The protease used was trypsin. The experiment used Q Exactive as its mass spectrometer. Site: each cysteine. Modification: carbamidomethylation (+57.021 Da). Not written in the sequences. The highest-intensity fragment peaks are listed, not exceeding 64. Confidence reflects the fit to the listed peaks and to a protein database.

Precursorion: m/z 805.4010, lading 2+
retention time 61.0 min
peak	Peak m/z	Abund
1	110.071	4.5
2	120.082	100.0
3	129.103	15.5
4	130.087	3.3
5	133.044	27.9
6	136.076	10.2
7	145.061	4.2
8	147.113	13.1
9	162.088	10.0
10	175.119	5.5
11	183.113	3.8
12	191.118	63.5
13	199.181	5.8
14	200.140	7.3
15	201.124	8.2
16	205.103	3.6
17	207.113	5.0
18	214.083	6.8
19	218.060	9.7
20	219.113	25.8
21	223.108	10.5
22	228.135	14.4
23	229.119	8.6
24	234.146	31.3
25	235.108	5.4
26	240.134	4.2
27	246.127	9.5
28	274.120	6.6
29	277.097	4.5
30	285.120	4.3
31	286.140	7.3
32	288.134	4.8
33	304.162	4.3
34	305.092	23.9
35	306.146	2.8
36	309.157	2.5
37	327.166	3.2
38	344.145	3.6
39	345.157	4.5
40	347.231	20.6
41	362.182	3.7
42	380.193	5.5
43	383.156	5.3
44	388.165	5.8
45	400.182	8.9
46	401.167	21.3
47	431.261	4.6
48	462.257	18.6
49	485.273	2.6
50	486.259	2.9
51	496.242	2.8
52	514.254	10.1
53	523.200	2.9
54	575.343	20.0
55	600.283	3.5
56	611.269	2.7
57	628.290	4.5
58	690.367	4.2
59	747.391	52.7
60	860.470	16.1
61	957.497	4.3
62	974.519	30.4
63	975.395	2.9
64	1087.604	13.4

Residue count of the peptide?
15 amino acid residues.

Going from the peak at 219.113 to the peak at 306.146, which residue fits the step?
The difference is 87.033, which corresponds to serine (S), residue mass 87.032.

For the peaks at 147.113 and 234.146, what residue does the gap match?
Gap: 87.033 | Match: serine (S) | Residue mass: 87.032

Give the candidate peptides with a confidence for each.
AFSGCINIGDIDLSK
Confidence in the match: confident

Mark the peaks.
| m/z | ion |
|---|---|
| 120.08 | immonium F |
| 129.10 | y1-H2O |
| 130.09 | y1-NH3 |
| 133.04 | immonium C(cam) |
| 145.06 | internal SG |
| 147.11 | y1 |
| 183.11 | internal LS-H2O |
| 191.12 | a2 |
| 200.14 | internal IN-CO |
| 201.12 | internal LS |
| 207.11 | internal FS-CO |
| 218.06 | internal GC |
| 219.11 | b2 |
| 228.14 | internal IN |
| 229.12 | internal DI |
| 234.15 | y2 |
| 235.11 | internal FS |
| 286.14 | internal IGD |
| 288.13 | b3-H2O |
| 305.09 | internal SGC |
| 306.15 | b3 |
| 344.15 | internal DID |
| 345.16 | b4-H2O |
| 347.23 | y3 |
| 388.17 | internal CIN |
| 400.18 | internal NIGD |
| 401.17 | internal GDID |
| 462.26 | y4 |
| 523.20 | b5 |
| 575.34 | y5 |
| 690.37 | y6 |
| 747.39 | y7 |
| 860.47 | y8 |
| 957.50 | y9-NH3 |
| 974.52 | y9 |
| 1087.60 | y10 |

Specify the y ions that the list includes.
y1, y2, y3, y4, y5, y6, y7, y8, y9 and y10.